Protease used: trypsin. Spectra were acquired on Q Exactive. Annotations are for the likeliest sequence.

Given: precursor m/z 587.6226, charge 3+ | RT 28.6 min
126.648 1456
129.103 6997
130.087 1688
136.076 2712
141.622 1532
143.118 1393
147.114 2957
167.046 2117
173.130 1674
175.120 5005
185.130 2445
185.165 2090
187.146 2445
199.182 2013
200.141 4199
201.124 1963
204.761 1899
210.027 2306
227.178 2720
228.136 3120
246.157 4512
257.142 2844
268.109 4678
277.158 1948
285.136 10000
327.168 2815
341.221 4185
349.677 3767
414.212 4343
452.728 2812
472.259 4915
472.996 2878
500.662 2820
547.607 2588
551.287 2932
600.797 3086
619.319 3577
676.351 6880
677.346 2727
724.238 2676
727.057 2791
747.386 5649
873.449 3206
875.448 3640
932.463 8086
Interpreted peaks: 175.120 is y1 +R, 246.157 is y2 +A, 472.259 is y4 +PE, 619.319 is y5 +F, 676.351 is y6 +G, 747.386 is y7 +A, 875.448 is y8 +Q, 932.463 is y9 +G, 600.797 is y11(2+) +HM, 285.136 is b2 +FH, 349.677 is b5(2+) +IYH, 257.142 is a2, 277.158 is IY internal, 136.076 is imm. Y
Peptide: FHIYHMGQAGFPEAR [99%]
Modified residues: none
Molecular formula: C81H113N23O20S
Calculated monoisotopic mass: 1759.8253 Da
Mass error: +11.7 ppm
Backbone bonds with an ion: 11 of 14
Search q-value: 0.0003
Measured neutral mass: 1759.846 Da
Residues whose order the peaks leave open: F1-H2, I3-Y4, P12-E13